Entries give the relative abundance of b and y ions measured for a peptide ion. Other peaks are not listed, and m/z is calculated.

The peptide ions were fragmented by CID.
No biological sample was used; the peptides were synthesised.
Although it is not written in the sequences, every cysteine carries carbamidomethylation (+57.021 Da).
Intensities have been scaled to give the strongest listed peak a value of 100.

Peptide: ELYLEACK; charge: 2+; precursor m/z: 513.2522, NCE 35
147.113 1 y1
243.134 12 b2
307.143 11 y2
310.657 1 y5 2+
378.181 63 y3
392.189 28 y6 2+
406.197 8 b3
507.223 100 y4
519.281 1 b4
620.307 35 y5
648.324 2 b5
719.361 2 b6
783.371 25 y6
879.392 1 b7
896.455 1 y7

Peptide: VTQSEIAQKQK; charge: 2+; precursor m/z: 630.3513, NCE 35
201.123 3 b2
275.171 14 y2
301.685 1 y5 2+
329.182 4 b3
358.227 1 y6 2+
403.266 20 y3
416.214 6 b4
422.748 1 y7 2+
466.264 5 y8 2+
493.269 3 b9 2+
530.293 57 y9 2+
531.325 23 y4
545.257 11 b5
557.299 4 b10 2+
580.817 100 y10 2+
602.362 64 y5
658.341 10 b6
715.446 56 y6
729.378 8 b7
844.489 25 y7
857.436 11 b8
931.521 64 y8
985.531 6 b9
1059.579 16 y9
1113.590 17 b10
1160.627 1 y10

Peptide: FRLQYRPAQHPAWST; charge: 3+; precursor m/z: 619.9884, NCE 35
207.098 1 y2
273.163 1 b4 2+
304.177 1 b2
393.177 5 y3
413.696 1 y7 2+
417.261 1 b3
432.746 7 b6 2+
449.214 1 y8 2+
464.214 1 y4
481.272 1 b7 2+
497.741 1 y9 2+
516.791 2 b8 2+
545.319 4 b4
561.267 22 y5
575.791 8 y10 2+
580.820 58 b9 2+
649.349 100 b10 2+
657.323 1 y11 2+
697.876 5 b11 2+
698.326 5 y6
708.383 1 b5
721.352 1 y12 2+
733.394 86 b12 2+
777.894 1 y13 2+
826.384 38 y7
826.434 38 b13 2+
855.945 5 y14 2+
864.484 3 b6
869.950 3 b14 2+
961.537 1 b7
994.474 1 y9
1032.574 1 b8
1160.632 1 b9

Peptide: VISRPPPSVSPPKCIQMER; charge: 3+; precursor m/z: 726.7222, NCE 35
213.160 1 b2
218.105 1 y3 2+
277.176 1 b5 2+
282.134 1 y4 2+
300.192 1 b3
304.162 2 y2
338.676 1 y5 2+
374.229 3 b7 2+
435.202 3 y3
456.293 17 b4
467.279 5 b9 2+
482.739 8 y7 2+
531.265 21 y8 2+
553.346 5 b5
559.322 4 b11 2+
563.261 7 y4
579.792 100 y9 2+
623.308 28 y10 2+
650.398 3 b6
671.896 3 b13 2+
672.842 3 y11 2+
676.345 9 y5
716.358 1 y12 2+
747.451 1 b7
751.911 5 b14 2+
764.884 3 y13 2+
808.453 6 b15 2+
813.411 4 y14 2+
834.483 14 b8
836.375 19 y6
861.937 34 y15 2+
872.482 3 b16 2+
933.552 25 b9
964.470 7 y7
983.503 12 y17 2+
1002.524 25 b18 2+
1020.584 68 b10
1040.046 2 y18 2+
1061.523 37 y8
1117.636 1 b11
1158.576 27 y9
1214.689 1 b12
1245.608 7 y10
1342.784 1 b13
1344.676 1 y11
1431.708 1 y12
1528.761 1 y13

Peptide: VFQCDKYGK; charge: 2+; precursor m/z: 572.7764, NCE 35
204.134 7 y2
247.144 16 b2
248.150 3 y4 2+
367.198 19 y3
375.203 12 b3
385.679 1 y6 2+
449.708 32 y7 2+
471.213 1 b7 2+
495.293 35 y4
523.242 100 y8 2+
535.233 5 b4
610.320 12 y5
650.260 22 b5
770.350 58 y6
778.355 8 b6
898.409 59 y7
941.419 18 b7
998.440 15 b8
1045.477 4 y8

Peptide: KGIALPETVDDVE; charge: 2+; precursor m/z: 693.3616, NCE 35
247.129 3 y2
299.208 2 b3
355.216 1 b7 2+
362.156 1 y3
370.245 6 b4
405.740 1 b8 2+
455.274 3 b9 2+
477.183 7 y4
483.329 87 b5
512.787 1 b10 2+
570.301 43 b11 2+
576.251 3 y5
580.382 1 b6
619.835 100 b12 2+
677.299 4 y6
709.424 6 b7
806.341 1 y7
810.472 5 b8
903.394 58 y8
909.540 22 b9
1016.478 6 y9
1024.567 6 b10
1087.515 2 y10
1139.594 28 b11
1200.599 1 y11
1238.663 15 b12
1257.621 1 y12